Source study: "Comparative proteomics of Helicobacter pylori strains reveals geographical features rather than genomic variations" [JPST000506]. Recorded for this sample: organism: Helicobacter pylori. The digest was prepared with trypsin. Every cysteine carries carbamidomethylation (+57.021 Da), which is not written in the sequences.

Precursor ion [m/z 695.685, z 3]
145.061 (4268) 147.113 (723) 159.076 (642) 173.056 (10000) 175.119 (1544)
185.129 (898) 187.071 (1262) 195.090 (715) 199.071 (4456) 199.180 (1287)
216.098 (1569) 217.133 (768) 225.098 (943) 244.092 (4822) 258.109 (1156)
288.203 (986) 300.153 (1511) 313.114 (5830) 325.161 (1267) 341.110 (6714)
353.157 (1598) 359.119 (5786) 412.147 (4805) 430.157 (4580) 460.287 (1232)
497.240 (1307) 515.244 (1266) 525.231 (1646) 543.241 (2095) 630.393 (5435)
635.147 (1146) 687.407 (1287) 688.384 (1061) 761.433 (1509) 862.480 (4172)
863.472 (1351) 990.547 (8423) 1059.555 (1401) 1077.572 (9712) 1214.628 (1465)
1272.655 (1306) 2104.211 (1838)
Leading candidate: N[Deamidated]GADALISAGHSGATMGLATLR
Probability correct: 99%
Not ruled out: none
Molecular formula: C86H145N27O31S
Matched intensity: 81%
Bonds covered: 14 of 21
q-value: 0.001
Protein: Phosphate acyltransferase (plsX, O24993)
Protein positions: 88-109
Assigned peaks:
173.056: b2
1077.572: y11
990.547: y10
341.110: b4-H2O
359.119: b4
630.393: y6
244.092: b3
412.147: b5-H2O
430.157: b5
145.061: a2
862.480: y8
543.241: b6
525.231: b6-H2O
353.157: internal SAGH
216.098: a3
175.119: y1
300.153: internal DAL
761.433: y7
1214.628: y12
1059.555: y11-H2O
863.472: y8+i
515.244: a6
187.071: internal AD
460.287: y4
258.109: internal ADA
288.203: y2
225.098: internal HS
185.129: internal AL
195.090: internal GH
159.076: internal SA